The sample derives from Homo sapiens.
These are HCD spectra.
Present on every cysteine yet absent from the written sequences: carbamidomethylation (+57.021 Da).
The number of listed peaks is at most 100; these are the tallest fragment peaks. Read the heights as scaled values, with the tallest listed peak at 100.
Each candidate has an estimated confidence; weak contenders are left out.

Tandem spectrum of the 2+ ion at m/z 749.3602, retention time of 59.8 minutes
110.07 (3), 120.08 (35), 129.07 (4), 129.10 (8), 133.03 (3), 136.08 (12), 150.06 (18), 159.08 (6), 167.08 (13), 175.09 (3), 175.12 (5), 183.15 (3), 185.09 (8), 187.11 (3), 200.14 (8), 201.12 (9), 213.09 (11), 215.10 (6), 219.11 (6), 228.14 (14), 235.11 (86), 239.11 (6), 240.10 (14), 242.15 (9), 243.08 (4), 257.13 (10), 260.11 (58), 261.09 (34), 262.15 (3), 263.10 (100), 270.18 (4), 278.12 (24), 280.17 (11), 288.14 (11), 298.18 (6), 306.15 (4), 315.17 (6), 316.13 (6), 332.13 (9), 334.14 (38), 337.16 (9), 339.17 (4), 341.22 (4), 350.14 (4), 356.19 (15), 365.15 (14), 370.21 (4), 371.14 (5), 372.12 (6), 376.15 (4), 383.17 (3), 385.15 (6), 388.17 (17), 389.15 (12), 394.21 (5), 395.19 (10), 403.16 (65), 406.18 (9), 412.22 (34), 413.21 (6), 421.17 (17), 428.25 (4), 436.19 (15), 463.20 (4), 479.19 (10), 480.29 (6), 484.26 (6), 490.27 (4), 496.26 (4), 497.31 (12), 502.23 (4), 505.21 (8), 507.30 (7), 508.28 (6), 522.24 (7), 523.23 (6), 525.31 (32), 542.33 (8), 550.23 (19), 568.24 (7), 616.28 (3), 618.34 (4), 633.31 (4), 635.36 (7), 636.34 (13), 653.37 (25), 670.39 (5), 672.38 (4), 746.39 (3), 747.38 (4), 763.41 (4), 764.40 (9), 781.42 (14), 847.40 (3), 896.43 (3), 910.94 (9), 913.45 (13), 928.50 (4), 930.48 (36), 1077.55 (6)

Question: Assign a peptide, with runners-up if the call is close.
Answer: DFASFPSINLQQM
Reliability: 99%

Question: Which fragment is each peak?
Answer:
120.08,imm. F
150.06,y1
159.08,int AS
167.08,int PS-H2O
185.09,int PS
200.14,int IN-CO
201.12,int SI
219.11,int FA
228.14,int IN
235.11,a2
242.15,int LQ
257.13,int QQ
260.11,y2-H2O
261.09,y2-NH3
263.10,b2
278.12,y2
280.17,int PSI-H2O
298.18,int PSI
306.15,a3
315.17,int SIN
316.13,b3-H2O
334.14,b3
341.22,int INL
356.19,int NLQ
370.21,int LQQ
388.17,y3-H2O
389.15,y3-NH3
403.16,b4-H2O
406.18,y3
412.22,int PSIN
421.17,b4
428.25,int SINL
484.26,int NLQQ
502.23,y4-NH3
525.31,int PSINL
550.23,b5-H2O
568.24,b5
616.28,y5-NH3
633.31,y5
653.37,int PSINLQ
746.39,y6
847.40,b8-H2O
913.45,y8-NH3
930.48,y8
1077.55,y9